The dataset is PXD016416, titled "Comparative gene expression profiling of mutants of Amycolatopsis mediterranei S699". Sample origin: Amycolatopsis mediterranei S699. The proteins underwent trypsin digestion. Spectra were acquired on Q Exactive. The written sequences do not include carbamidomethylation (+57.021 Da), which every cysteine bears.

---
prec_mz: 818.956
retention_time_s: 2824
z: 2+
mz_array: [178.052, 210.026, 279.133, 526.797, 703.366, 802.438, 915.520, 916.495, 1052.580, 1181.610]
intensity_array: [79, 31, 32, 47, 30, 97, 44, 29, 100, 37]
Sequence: AGLTLEHLVEATQVR
Assignment confidence: very likely, 90%
Mods: none
Elemental formula: C71H121N21O23
Cleavages seen: 5 of 14
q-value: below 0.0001
Taxon: Amycolatopsis mediterranei
Peak annotations: 703.366 is y6 | 802.438 is y7 +V | 915.520 is y8 +L | 1052.580 is y9 +H | 526.797 is y9^2+ | 1181.610 is y10 +E